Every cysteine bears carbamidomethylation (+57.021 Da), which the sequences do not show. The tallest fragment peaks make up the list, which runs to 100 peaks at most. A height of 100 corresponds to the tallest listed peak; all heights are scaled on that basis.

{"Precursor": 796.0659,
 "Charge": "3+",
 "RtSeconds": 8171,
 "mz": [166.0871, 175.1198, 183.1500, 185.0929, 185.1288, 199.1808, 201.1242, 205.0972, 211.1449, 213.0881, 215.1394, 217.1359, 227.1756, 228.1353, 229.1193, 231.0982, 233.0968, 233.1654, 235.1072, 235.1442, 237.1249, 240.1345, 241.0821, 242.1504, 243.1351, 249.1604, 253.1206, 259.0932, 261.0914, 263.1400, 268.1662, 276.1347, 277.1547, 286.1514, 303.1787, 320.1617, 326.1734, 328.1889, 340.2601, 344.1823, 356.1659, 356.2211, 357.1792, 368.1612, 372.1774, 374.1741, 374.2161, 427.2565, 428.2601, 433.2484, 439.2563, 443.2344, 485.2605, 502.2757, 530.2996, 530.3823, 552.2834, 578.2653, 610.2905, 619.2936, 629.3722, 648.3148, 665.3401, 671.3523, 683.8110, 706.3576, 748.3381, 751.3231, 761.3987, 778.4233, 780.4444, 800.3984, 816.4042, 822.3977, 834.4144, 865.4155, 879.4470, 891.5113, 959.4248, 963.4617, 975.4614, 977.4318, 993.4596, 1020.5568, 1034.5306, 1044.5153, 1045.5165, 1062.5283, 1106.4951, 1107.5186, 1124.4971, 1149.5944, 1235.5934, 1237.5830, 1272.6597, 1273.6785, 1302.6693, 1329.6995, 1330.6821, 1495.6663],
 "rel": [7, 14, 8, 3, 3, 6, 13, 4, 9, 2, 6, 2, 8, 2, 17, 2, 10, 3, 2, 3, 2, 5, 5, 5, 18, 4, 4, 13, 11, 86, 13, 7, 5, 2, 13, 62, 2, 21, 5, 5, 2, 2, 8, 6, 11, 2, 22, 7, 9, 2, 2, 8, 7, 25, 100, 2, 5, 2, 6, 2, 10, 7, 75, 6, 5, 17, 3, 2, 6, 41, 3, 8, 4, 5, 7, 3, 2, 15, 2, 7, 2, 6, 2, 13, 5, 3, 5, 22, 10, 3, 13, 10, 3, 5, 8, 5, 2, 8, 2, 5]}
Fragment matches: 665.3401 (y5), 778.4233 (y6), 502.2757 (y4), 374.2161 (y3), 891.5113 (y7), 175.1198 (y1), 1124.4971 (b10), 1020.5568 (y8), 303.1787 (y2), 372.1774 (LEE internal), 261.0914 (b2), 1106.4951 (b10-18), 1149.5944 (y9), 233.0968 (a2), 485.2605 (LEEL internal), 648.3148 (y5-17), 977.4318 (b9), 761.3987 (y6-17), 610.2905 (b11-18(2+)), 683.8110 (b12(2+)), 1237.5830 (b11), 1495.6663 (b13), 748.3381 (b13(2+)), 374.1741 (b3), 286.1514 (y2-17), 619.2936 (b11(2+)), 356.2211 (ELL internal), 356.1659 (b3-18), 959.4248 (b9-18)
Likeliest peptide: EMISKDDASFLEELLYQAQR
Chance of being right: 99%
Modifications: none
Calculated monoisotopic mass: 2385.1522 Da
Cleavages seen: 13 of 19
Source protein: DED domain-containing protein (NEMVEDRAFT_v1g125865, A7SPA6)
Location: 55-74
Protein's organism: Nematostella vectensis
Order not fixed by the main ion series: E1-M2, S4-S9

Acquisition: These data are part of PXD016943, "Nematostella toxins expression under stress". Sampled organism(s): Nematostella vectensis. Sample conditions: material: whole polyps (3 females pooled); strain: North Carolina population; treatment: control (20 °C, normal conditions). For digestion, trypsin was used. Fragment spectra were generated by HCD and measured on Q Exactive.